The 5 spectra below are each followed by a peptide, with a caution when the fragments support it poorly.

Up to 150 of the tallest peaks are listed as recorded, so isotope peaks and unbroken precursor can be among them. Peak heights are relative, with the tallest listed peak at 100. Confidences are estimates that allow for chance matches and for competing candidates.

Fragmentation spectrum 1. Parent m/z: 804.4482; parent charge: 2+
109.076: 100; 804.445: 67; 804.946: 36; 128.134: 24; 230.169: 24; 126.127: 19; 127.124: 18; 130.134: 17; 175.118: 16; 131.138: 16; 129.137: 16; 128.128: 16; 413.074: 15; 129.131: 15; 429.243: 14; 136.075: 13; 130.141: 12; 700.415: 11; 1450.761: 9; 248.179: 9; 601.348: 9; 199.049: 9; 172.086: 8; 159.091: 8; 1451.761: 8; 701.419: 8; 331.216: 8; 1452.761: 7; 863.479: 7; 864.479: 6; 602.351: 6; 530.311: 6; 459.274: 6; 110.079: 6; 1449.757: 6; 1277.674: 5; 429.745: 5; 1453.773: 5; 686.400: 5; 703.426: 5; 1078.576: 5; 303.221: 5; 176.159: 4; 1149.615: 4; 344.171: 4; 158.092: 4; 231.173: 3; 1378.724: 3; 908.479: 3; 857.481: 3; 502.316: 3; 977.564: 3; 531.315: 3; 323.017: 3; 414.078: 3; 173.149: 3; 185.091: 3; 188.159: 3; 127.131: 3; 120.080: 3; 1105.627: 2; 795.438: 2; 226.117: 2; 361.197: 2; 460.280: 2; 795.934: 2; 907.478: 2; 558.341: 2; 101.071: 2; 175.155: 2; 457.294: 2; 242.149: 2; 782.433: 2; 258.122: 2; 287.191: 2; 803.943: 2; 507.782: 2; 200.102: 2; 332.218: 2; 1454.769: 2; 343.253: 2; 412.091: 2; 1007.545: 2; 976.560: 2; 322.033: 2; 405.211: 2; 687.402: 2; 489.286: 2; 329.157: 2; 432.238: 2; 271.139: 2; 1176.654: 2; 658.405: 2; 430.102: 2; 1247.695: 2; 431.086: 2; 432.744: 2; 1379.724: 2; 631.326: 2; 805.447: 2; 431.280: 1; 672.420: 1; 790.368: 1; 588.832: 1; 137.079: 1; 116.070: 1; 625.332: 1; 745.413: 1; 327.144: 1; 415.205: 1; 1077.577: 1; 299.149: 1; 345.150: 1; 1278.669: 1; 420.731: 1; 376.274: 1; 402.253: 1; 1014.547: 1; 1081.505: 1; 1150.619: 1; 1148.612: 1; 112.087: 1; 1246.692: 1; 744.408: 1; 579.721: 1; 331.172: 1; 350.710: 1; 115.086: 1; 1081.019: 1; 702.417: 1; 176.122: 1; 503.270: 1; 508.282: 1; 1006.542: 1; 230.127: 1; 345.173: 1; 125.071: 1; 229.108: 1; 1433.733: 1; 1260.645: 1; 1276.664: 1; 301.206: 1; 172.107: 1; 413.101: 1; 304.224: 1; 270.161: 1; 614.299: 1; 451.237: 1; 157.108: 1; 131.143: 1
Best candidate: [TMT6plex]-TQAAVYLQAAWR selected as M+1
Chance of being right: 99%
Competing matches: none
Stretches of unproven order: none
Assigned peaks: 175.12 -> y1, 361.20 -> y2, 432.24 -> y3, 503.27 -> y4, 631.33 -> y5, 744.41 -> y6, 907.48 -> y7, 1006.54 -> y8, 1077.58 -> y9, 1148.61 -> y10, 1276.66 -> y11, 331.22 -> b1, 459.27 -> b2, 530.31 -> b3, 601.35 -> b4, 700.42 -> b5, 863.48 -> b6, 976.56 -> b7, 1246.69 -> b10, 157.11 -> y1-H2O, 158.09 -> y1-NH3, 344.17 -> y2-NH3, 415.21 -> y3-NH3, 614.30 -> y5-NH3, 303.22 -> a1, 431.28 -> a2, 502.32 -> a3, 672.42 -> a5, 795.44 -> parent-NH3 2+, 803.94 -> parent 2+, 242.15 -> int. AAV, 271.14 -> int. QAA, 329.16 -> int. AAW, 405.21 -> int. YLQ, 101.07 -> imm(Q), 112.09 -> imm(R-NH3), 136.08 -> imm(Y), 159.09 -> imm(W), 230.17 -> cleaved tag, 126.13 -> tag reporter, 127.12 -> tag reporter, 127.13 -> tag reporter, 128.13 -> tag reporter, 128.13 -> tag reporter, 129.13 -> tag reporter, 129.14 -> tag reporter, 130.13 -> tag reporter, 130.14 -> tag reporter, 131.14 -> tag reporter, 131.14 -> tag reporter, 137.08 -> imm(Y) isotope, 176.12 -> y1 isotope, 231.17 -> cleaved tag isotope, 304.22 -> a1 isotope, 332.22 -> b1 isotope, 345.17 -> y2-NH3 isotope, 460.28 -> b2 isotope, 531.32 -> b3 isotope, 602.35 -> b4 isotope, 701.42 -> b5 isotope, 702.42 -> b5 2nd isotope, 745.41 -> y6 isotope, 795.93 -> parent-NH3 2+ isotope, 804.45 -> parent 2+ isotope, 804.95 -> parent 2+ 2nd isotope, 805.45 -> parent 2+ 3rd isotope, 864.48 -> b6 isotope, 908.48 -> y7 isotope, 977.56 -> b7 isotope, 1007.55 -> y8 isotope, 1078.58 -> y9 isotope, 1149.62 -> y10 isotope, 1150.62 -> y10 2nd isotope, 1247.70 -> b10 isotope, 1277.67 -> y11 isotope, 1278.67 -> y11 2nd isotope

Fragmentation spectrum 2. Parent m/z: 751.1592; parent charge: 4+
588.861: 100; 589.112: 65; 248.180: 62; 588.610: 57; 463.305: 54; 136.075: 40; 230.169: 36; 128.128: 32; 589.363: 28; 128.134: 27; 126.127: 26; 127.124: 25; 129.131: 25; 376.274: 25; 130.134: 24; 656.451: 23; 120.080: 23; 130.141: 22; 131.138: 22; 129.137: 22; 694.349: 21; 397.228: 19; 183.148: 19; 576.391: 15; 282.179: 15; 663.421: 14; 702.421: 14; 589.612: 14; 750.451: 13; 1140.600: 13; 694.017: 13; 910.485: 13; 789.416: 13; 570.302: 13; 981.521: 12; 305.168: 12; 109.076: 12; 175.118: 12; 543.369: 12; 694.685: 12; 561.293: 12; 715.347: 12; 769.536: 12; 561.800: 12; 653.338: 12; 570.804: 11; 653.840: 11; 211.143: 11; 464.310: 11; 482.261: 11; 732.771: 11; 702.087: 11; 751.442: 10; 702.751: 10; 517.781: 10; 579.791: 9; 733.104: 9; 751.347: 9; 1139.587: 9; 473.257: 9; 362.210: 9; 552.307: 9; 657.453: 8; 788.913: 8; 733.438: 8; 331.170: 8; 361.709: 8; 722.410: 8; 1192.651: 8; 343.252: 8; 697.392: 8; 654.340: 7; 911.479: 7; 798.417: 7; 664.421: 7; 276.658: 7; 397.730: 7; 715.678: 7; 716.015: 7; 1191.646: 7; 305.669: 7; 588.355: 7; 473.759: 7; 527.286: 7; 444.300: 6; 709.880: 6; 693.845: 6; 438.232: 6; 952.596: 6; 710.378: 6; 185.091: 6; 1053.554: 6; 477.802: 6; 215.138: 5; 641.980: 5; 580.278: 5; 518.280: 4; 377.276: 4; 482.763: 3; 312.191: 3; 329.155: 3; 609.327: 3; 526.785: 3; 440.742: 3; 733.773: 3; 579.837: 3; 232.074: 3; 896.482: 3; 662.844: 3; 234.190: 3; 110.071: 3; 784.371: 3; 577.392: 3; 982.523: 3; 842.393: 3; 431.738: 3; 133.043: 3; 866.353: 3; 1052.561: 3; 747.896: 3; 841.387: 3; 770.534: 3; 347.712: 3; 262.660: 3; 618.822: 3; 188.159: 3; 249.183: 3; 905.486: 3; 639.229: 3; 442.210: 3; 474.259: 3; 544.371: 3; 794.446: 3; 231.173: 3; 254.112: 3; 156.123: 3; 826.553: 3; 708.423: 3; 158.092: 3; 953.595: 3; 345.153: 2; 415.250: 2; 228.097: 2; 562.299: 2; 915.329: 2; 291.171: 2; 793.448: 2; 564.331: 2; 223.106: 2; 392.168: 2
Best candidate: [TMT6plex]-QGHGLASTASPSLGTLTPLAC[Carbamidomethyl]SSISK[TMT6plex] selected as M+2
Chance of being right: 99%
Competing matches: none
Stretches of unproven order: Q1-G2, S12-T17, P18-A20, C21-S22
Assigned peaks: 376.27 -> y1, 463.31 -> y2, 576.39 -> y3, 663.42 -> y4, 910.49 -> y6, 1191.65 -> y9, 415.25 -> b2, 552.31 -> b3, 276.66 -> b3 2+, 609.33 -> b4, 305.17 -> b4 2+, 722.41 -> b5, 361.71 -> b5 2+, 793.45 -> b6, 397.23 -> b6 2+, 440.74 -> b7 2+, 981.52 -> b8, 1052.56 -> b9, 526.79 -> b9 2+, 1139.59 -> b10, 570.30 -> b10 2+, 618.82 -> b11 2+, 431.74 -> b7-H2O 2+, 482.26 -> b8-H2O 2+, 517.78 -> b9-H2O 2+, 561.29 -> b10-H2O 2+, 653.34 -> b12-H2O 2+, 709.88 -> b13-H2O 2+, 788.91 -> b15-H2O 2+, 789.42 -> b15-NH3 2+, 896.48 -> b17-NH3 2+, 282.18 -> int. PLA, 312.19 -> int. LTP, 442.21 -> int. PLAC[Carbamidomethyl], 110.07 -> imm(H), 133.04 -> imm(C(cam)), 230.17 -> cleaved tag, 126.13 -> tag reporter, 127.12 -> tag reporter, 128.13 -> tag reporter, 128.13 -> tag reporter, 129.13 -> tag reporter, 129.14 -> tag reporter, 130.13 -> tag reporter, 130.14 -> tag reporter, 131.14 -> tag reporter, 231.17 -> cleaved tag isotope, 305.67 -> b4 2+ isotope, 362.21 -> b5 2+ isotope, 377.28 -> y1 isotope, 397.73 -> b6 2+ isotope, 464.31 -> y2 isotope, 482.76 -> b8-H2O 2+ isotope, 518.28 -> b9-H2O 2+ isotope, 527.29 -> b9 2+ isotope, 561.80 -> b10-H2O 2+ isotope, 562.30 -> b10-H2O 2+ 2nd isotope, 570.80 -> b10 2+ isotope, 577.39 -> y3 isotope, 653.84 -> b12-H2O 2+ isotope, 654.34 -> b12-H2O 2+ 2nd isotope, 664.42 -> y4 isotope, 710.38 -> b13-H2O 2+ isotope, 794.45 -> b6 isotope, 982.52 -> b8 isotope, 1140.60 -> b10 isotope, 1192.65 -> y9 isotope

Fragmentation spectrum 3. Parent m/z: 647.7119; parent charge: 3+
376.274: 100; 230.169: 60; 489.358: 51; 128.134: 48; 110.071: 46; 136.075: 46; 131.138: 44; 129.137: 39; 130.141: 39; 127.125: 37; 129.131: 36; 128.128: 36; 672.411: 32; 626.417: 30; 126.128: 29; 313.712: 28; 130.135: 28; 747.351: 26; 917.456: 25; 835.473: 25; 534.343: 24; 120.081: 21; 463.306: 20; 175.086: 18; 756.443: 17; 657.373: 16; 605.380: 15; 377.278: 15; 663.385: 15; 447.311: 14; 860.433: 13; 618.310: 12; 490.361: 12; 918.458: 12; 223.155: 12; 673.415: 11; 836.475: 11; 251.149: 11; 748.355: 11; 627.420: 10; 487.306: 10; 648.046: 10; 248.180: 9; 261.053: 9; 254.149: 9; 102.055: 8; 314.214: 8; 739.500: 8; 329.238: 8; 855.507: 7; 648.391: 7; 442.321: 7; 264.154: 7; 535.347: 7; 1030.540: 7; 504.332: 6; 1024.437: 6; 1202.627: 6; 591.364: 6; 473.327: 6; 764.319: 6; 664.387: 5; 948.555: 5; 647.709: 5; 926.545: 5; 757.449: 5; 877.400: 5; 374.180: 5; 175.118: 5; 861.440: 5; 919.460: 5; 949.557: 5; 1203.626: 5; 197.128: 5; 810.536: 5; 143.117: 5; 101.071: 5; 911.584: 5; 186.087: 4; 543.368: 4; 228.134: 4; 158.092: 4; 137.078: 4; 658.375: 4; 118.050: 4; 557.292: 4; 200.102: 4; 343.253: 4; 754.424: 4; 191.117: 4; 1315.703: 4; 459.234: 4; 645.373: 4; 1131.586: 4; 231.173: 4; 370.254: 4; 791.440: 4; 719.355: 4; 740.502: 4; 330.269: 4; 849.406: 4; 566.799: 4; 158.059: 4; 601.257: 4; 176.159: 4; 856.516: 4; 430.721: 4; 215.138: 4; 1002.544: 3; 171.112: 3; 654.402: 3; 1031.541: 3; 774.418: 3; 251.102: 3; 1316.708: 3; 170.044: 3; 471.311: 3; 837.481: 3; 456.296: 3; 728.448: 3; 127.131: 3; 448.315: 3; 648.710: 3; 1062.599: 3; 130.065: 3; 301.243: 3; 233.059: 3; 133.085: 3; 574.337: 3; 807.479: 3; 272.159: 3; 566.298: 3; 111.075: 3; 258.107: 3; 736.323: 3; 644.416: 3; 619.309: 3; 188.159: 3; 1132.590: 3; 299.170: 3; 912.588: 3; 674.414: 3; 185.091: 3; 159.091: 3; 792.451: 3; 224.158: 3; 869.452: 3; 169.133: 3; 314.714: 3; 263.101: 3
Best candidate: [TMT6plex]-C[Carbamidomethyl]K[Succinyl]ELGITALHIK[TMT6plex]
Chance of being right: 90%
Competing matches: none
Stretches of unproven order: C1-K2
Assigned peaks: 376.27 -> y1, 489.36 -> y2, 626.42 -> y3, 313.71 -> y3 2+, 739.50 -> y4, 370.25 -> y4 2+, 810.54 -> y5, 911.58 -> y6, 456.30 -> y6 2+, 618.31 -> b2, 747.35 -> b3, 374.18 -> b3 2+, 860.43 -> b4, 430.72 -> b4 2+, 917.46 -> b5, 459.23 -> b5 2+, 1030.54 -> b6, 1131.59 -> b7, 566.30 -> b7 2+, 1202.63 -> b8, 1315.70 -> b9, 557.29 -> b7-H2O 2+, 774.42 -> b11-H2O 2+, 719.36 -> a3, 1002.54 -> a6, 647.71 -> parent 3+, 143.12 -> int. LG-CO, 171.11 -> int. LG, 197.13 -> int. IT-H2O, 215.14 -> int. IT, 223.16 -> int. LH-CO, 251.15 -> int. LH, 254.15 -> int. GIT-H2O, 272.16 -> int. GIT, 102.06 -> imm(E), 110.07 -> imm(H), 230.17 -> cleaved tag, 126.13 -> tag reporter, 127.13 -> tag reporter, 127.13 -> tag reporter, 128.13 -> tag reporter, 128.13 -> tag reporter, 129.13 -> tag reporter, 129.14 -> tag reporter, 130.14 -> tag reporter, 130.14 -> tag reporter, 131.14 -> tag reporter, 111.08 -> imm(H) isotope, 224.16 -> int. LH-CO isotope, 231.17 -> cleaved tag isotope, 314.21 -> y3 2+ isotope, 314.71 -> y3 2+ 2nd isotope, 377.28 -> y1 isotope, 490.36 -> y2 isotope, 566.80 -> b7 2+ isotope, 619.31 -> b2 isotope, 627.42 -> y3 isotope, 648.05 -> parent 3+ isotope, 740.50 -> y4 isotope, 748.36 -> b3 isotope, 861.44 -> b4 isotope, 912.59 -> y6 isotope, 918.46 -> b5 isotope, 919.46 -> b5 2nd isotope, 1031.54 -> b6 isotope, 1132.59 -> b7 isotope, 1203.63 -> b8 isotope, 1316.71 -> b9 isotope

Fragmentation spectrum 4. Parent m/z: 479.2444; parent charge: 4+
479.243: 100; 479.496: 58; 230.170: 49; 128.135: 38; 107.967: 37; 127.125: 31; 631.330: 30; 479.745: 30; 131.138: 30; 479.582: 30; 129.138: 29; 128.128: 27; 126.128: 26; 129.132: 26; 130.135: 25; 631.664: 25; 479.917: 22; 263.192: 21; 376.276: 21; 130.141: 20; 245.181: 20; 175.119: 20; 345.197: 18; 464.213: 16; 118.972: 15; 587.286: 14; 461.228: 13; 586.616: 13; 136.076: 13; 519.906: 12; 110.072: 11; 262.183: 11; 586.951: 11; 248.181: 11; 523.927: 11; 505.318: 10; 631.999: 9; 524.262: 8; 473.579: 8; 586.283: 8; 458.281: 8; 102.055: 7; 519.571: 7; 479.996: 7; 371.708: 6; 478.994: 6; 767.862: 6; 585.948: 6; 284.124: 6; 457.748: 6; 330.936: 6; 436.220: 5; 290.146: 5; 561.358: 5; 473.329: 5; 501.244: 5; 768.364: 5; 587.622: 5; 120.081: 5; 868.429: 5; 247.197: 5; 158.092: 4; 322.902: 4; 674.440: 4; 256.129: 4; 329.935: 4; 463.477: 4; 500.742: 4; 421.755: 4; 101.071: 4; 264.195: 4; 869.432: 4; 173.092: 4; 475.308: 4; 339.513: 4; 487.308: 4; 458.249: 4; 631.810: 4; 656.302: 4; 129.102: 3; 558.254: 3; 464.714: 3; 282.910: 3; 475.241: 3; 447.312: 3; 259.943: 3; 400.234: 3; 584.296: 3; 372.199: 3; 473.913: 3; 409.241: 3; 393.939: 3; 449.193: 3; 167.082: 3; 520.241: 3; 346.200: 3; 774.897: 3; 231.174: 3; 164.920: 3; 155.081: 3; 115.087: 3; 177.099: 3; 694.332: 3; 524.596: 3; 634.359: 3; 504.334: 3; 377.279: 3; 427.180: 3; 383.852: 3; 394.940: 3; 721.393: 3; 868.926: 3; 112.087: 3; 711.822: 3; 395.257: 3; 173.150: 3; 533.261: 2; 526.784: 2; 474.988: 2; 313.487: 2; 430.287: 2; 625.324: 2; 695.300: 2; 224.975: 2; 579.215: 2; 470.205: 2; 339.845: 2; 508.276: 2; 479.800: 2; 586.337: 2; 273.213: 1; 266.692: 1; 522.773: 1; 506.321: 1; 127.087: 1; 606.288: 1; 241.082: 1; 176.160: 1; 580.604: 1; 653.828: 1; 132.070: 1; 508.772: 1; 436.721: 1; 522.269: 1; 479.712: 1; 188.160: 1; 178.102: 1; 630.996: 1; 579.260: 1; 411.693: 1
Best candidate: [TMT6plex]-DLQGRDEQSEEK[TMT6plex] with a sodium ion in place of a proton (+21.982 Da) (unlocalised)
Chance of being right: 90%
Competing matches: none
Assigned peaks: 376.28 -> y1, 505.32 -> y2, 634.36 -> y3, 721.39 -> y4, 500.74 -> y6 2+, 558.25 -> y7 2+, 523.93 -> y11 3+, 345.20 -> b1, 458.28 -> b2, 586.34 -> b3, 400.23 -> b5 2+, 457.75 -> b6 2+, 533.26 -> b7 2+, 487.31 -> y2-H2O, 656.30 -> y9-NH3 2+, 430.29 -> a2, 474.99 -> parent-NH3 4+, 479.24 -> parent 4+, 101.07 -> imm(Q), 102.06 -> imm(E), 112.09 -> imm(R-NH3), 230.17 -> cleaved tag, 126.13 -> tag reporter, 127.13 -> tag reporter, 128.13 -> tag reporter, 128.14 -> tag reporter, 129.13 -> tag reporter, 129.14 -> tag reporter, 130.14 -> tag reporter, 130.14 -> tag reporter, 131.14 -> tag reporter, 231.17 -> cleaved tag isotope, 346.20 -> b1 isotope, 377.28 -> y1 isotope, 458.25 -> b6 2+ isotope, 475.24 -> parent-NH3 4+ isotope, 479.50 -> parent 4+ isotope, 479.75 -> parent 4+ 2nd isotope, 480.00 -> parent 4+ 3rd isotope, 501.24 -> y6 2+ isotope, 506.32 -> y2 isotope, 524.26 -> y11 3+ isotope, 524.60 -> y11 3+ 2nd isotope

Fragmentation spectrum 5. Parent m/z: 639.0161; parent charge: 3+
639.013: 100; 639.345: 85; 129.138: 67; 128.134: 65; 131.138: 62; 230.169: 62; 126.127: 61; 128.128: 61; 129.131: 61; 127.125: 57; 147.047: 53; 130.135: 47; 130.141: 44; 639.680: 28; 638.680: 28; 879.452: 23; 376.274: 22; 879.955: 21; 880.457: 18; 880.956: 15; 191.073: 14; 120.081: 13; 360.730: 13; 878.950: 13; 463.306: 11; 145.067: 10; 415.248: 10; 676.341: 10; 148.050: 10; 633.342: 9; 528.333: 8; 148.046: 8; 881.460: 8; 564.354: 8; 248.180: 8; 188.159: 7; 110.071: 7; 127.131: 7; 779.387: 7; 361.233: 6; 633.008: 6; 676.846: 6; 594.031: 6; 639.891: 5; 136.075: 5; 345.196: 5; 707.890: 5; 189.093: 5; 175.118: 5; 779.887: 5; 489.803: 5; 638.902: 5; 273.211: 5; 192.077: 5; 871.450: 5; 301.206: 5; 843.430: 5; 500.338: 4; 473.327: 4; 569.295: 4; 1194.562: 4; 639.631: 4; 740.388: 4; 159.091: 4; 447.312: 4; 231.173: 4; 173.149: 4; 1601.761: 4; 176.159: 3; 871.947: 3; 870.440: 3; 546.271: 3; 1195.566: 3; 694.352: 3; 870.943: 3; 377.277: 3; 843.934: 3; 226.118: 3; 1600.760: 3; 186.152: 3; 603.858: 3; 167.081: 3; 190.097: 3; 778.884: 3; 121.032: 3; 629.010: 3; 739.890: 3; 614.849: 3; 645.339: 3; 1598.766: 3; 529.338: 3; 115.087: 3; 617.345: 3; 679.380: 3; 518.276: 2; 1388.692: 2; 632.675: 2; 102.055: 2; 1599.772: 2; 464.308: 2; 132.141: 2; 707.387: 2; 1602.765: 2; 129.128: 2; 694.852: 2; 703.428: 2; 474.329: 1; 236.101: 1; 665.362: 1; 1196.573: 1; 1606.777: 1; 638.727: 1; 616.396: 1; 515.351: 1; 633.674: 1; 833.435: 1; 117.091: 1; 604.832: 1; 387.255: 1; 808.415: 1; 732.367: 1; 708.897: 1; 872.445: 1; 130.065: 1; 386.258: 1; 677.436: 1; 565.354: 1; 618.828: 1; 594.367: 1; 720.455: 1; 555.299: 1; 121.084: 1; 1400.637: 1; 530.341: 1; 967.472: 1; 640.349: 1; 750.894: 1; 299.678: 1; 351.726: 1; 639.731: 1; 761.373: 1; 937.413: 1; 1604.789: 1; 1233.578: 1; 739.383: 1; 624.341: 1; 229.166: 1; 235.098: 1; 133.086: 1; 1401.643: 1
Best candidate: [TMT6plex]-DNSVSSFLDSTRK[TMT6plex] selected as M+1
Chance of being right: 70%
Competing matches: other 30%
Assigned peaks: 376.27 -> y1, 720.46 -> y4, 360.73 -> y4 2+, 345.20 -> b1, 546.27 -> b3, 645.34 -> b4, 732.37 -> b5, 515.35 -> y2-NH3, 616.40 -> y3-NH3, 703.43 -> y4-NH3, 351.73 -> y4-H2O 2+, 761.37 -> b12-NH3 2+, 518.28 -> a3, 617.35 -> a4, 632.68 -> parent-H2O 3+, 633.01 -> parent-NH3 3+, 638.68 -> parent 3+, 120.08 -> imm(F), 230.17 -> cleaved tag, 126.13 -> tag reporter, 127.13 -> tag reporter, 127.13 -> tag reporter, 128.13 -> tag reporter, 128.13 -> tag reporter, 129.13 -> tag reporter, 129.13 -> tag reporter, 129.14 -> tag reporter, 130.14 -> tag reporter, 130.14 -> tag reporter, 131.14 -> tag reporter, 121.08 -> imm(F) isotope, 132.14 -> tag reporter isotope, 231.17 -> cleaved tag isotope, 361.23 -> y4 2+ isotope, 377.28 -> y1 isotope, 633.34 -> parent-NH3 3+ isotope, 633.67 -> parent-NH3 3+ 2nd isotope, 639.01 -> parent 3+ isotope, 639.35 -> parent 3+ 2nd isotope, 639.68 -> parent 3+ 3rd isotope

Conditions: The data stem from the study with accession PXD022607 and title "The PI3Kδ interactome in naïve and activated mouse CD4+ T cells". The origin of the sample is Mus musculus. Experimental condition: material: CD4+ T cell blasts; extract: streptavidin affinity purification; mixed: p110δ-AviTag vs control pull-down, unstimulated vs TCR-stimulated. Peptides were produced with trypsin as the protease. For these measurements the instrument was Q Exactive Plus and fragmentation was done by HCD.